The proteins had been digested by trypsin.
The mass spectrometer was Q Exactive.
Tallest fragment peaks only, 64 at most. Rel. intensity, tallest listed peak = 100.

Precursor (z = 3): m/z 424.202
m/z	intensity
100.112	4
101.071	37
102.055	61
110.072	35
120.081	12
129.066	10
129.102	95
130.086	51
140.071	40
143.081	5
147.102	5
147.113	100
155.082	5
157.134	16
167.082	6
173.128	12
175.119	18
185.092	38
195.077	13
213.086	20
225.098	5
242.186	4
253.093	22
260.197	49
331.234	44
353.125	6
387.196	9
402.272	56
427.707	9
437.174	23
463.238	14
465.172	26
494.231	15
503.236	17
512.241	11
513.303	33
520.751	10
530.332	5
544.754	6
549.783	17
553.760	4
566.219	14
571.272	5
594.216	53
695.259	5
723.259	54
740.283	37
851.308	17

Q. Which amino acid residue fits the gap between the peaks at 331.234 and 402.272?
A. The gap comes to 71.038. The residue that fits is alanine (A), residue mass 71.037.

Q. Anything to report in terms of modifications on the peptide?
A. No modification to report.

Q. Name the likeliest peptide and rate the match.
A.
- ETDHEEQAALK, probability 99%

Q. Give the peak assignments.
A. 147.113 -> y1 | 260.197 -> y2 | 331.234 -> y3 | 402.272 -> y4 | 530.332 -> y5 | 463.238 -> y8++ | 520.751 -> y9++ | 571.272 -> y10++ | 129.102 -> y1-H2O | 130.086 -> y1-NH3 | 242.186 -> y2-H2O | 513.303 -> y5-NH3 | 512.241 -> y9-NH3++ | 213.086 -> b2-H2O | 465.172 -> b4-H2O | 594.216 -> b5-H2O | 723.259 -> b6-H2O | 851.308 -> b7-H2O | 102.055 -> a1 | 143.081 -> int AA | 225.098 -> int DH-CO | 253.093 -> int DH | 101.071 -> imm Q | 110.072 -> imm H